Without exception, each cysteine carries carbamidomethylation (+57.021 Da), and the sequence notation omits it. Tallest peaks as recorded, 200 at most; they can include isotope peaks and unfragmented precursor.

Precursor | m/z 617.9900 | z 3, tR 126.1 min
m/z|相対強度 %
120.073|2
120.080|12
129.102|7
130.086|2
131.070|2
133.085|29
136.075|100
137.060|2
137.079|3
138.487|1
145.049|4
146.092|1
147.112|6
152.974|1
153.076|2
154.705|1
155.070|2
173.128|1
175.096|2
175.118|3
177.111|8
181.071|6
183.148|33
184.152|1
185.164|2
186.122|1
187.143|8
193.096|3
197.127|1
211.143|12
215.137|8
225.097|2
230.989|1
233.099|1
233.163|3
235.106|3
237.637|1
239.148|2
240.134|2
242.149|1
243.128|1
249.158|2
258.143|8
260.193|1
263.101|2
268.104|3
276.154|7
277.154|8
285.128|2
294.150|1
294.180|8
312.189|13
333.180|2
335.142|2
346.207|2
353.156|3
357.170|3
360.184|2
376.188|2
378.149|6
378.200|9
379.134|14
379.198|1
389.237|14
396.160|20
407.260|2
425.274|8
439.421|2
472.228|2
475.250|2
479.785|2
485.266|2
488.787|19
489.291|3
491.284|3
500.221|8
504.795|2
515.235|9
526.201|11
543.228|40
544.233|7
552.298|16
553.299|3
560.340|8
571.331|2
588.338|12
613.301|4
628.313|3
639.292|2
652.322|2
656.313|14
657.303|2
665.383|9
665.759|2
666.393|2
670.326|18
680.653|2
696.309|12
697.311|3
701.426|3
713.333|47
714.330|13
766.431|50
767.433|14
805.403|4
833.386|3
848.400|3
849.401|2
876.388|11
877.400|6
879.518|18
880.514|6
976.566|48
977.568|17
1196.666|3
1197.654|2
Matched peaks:
y1 147.112
y2 276.154
y3 389.237
y4 552.298
y5 665.383
y6 766.431
y7 879.518
y8 976.566
y8^2 488.787
b1 181.071
b2 268.104
b3 396.160
b4 543.228
b5 656.313
b6 713.333
b6^2 357.170
b7 876.388
y1-H2O 129.102
y1-NH3 130.086
y2-H2O 258.143
y8-H2O^2 479.785
b3-H2O 378.149
b3-NH3 379.134
b4-NH3 526.201
b5-NH3 639.292
b6-NH3 696.309
a1 153.076
a4 515.235
a5 628.313
a7 848.400
int. PI-CO 183.148
int. IT-CO 187.143
int. IT-H2O 197.127
int. PI 211.143
int. IT 215.137
int. LY-CO 249.158
int. LY 277.154
int. PIT-H2O 294.180
int. PIT 312.189
int. TLY 378.200
int. PITL 425.274
int. YPIT 475.250
int. ITLY 491.284
int. PITLY 588.338
imm F 120.080
imm Y 136.075
imm Y+i 137.079
int. PI-CO+i 184.152
y8^2+i 489.291
b4+i 544.233
y4+i 553.299
b6-NH3+i 697.311
b6+i 714.330
y6+i 767.433
a7+i 849.401
y7+i 880.514
y8+i 977.568
Call: (carb)-HSQFLGYPITLYLEK 0.50 or (carb)-HSQFIGYPITLYLEK 0.50

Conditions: Derived from Homo sapiens. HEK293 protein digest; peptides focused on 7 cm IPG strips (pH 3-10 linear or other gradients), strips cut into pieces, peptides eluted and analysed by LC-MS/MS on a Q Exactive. Recorded for this sample: run type: fraction series; strain: HEK293; material: cells; dose: 1 mg peptide; fraction: 03. Enzyme: trypsin. The technique used to fragment the peptides was HCD.